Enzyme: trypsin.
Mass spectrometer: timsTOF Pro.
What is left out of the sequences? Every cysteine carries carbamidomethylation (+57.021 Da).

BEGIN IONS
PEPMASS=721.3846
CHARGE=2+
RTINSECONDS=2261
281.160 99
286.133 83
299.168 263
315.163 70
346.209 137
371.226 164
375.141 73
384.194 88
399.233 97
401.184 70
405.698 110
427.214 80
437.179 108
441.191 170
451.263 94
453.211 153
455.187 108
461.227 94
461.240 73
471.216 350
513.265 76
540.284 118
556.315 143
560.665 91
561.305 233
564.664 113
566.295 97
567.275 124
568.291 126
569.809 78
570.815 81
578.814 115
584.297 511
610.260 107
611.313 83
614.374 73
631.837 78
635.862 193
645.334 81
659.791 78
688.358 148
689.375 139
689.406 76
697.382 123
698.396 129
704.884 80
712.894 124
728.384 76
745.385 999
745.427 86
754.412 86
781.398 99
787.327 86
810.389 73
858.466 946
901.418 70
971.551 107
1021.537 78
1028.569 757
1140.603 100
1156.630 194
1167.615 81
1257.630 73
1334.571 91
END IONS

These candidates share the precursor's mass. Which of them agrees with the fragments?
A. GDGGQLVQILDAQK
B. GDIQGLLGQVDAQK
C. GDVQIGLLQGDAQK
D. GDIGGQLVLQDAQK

The answer is GDIQGLLGQVDAQK, option B. The b and y ions that match come to 3 for A, 14 for B, 4 for C and 5 for D.

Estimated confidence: confident, 99%
Ion assignments: internal IQG 299.168, y(3) 346.209, b(5)-H2O 453.211, y(4) 461.240, b(5) 471.216, b(6)-H2O 566.295, b(6)-NH3 567.275, y(11)-H2O^2 569.809, y(11)^2 578.814, b(6) 584.297, y(6) 688.358, b(7) 697.382, y(7) 745.385, b(8) 754.412, y(8) 858.466, y(9) 971.551, y(10) 1028.569, y(11) 1156.630, b(12) 1167.615